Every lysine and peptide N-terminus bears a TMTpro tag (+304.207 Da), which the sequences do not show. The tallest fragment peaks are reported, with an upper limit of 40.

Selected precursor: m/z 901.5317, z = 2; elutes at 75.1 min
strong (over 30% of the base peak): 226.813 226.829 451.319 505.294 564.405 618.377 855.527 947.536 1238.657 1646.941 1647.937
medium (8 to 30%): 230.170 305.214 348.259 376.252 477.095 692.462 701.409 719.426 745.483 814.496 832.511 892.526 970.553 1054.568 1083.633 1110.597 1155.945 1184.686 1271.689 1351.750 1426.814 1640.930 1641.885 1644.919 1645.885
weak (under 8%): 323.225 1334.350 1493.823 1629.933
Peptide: AEITLDYQLK (0.99)
Chemical formula: C70[13C]14H138N14[15N]4O24 | Intensity explained: 58% | Bonds covered: 9 of 9 | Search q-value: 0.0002 | Residues whose order the peaks leave open: none
Annotation: y1 = 451.319, y2 = 564.405, y3 = 692.462, y4 = 855.527, y5 = 970.553, y6 = 1083.633, y7 = 1184.686, y9 = 1426.814, b1 = 376.252, b2 = 505.294, b3 = 618.377, b4 = 719.426, b5 = 832.511, b6 = 947.536, b7 = 1110.597, b8 = 1238.657, b9 = 1351.750, b4-H2O = 701.409, b5-H2O = 814.496, a1 = 348.259, precursor-H2O++ = 892.526, intact tag = 305.214

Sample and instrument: Digest: trypsin. The mass spectrometer used for acquisition was Orbitrap Fusion Lumos.